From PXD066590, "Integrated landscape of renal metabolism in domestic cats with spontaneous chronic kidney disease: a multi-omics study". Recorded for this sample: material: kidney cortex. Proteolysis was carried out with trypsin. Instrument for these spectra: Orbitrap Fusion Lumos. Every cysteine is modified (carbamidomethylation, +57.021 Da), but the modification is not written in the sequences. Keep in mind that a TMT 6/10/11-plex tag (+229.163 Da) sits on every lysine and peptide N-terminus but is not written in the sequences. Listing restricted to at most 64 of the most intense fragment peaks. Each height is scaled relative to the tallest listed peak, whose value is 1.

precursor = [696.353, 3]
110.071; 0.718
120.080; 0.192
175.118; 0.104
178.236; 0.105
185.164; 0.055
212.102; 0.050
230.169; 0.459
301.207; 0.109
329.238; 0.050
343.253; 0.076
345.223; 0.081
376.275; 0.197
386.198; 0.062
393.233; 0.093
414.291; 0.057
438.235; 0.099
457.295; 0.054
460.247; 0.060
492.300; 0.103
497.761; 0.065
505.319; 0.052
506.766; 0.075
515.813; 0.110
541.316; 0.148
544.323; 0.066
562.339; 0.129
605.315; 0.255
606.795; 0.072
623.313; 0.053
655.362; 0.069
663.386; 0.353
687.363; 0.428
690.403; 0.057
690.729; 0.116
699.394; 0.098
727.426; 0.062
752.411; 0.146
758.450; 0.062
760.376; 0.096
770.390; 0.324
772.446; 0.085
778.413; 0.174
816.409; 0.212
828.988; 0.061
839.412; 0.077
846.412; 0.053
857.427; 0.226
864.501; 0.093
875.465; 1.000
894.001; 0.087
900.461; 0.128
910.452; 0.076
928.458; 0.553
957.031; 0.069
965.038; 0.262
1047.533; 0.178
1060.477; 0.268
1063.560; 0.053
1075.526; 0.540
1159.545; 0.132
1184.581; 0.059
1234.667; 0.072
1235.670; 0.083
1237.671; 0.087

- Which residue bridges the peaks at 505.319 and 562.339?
  The distance between the peaks is 57.020, which fits the residue mass of glycine (G), 57.021.

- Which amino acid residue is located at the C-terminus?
  Lysine (K).

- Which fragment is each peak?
  H immonium 110.07
F immonium 120.08
tag ion 230.17
y1 376.28
b1 393.23
y6^2+ 438.24
b2 492.30
y7-18^2+ 497.76
y2 505.32
y7^2+ 506.77
y3-18 544.32
y3 562.34
b8^2+ 606.80
b3 655.36
y4 663.39
b4 770.39
y5 778.41
b5-18 839.41
b5 857.43
y6 875.47
a6 900.46
b6-18 910.45
b6 928.46
a7 1047.53
b7 1075.53

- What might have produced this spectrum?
  YVYDSAFHPDTGEK
P(correct): 99%
Other contenders: n/a

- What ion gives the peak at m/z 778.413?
  m/z 778.413 = y5; the last 5 residues (DTGEK), charge 1+.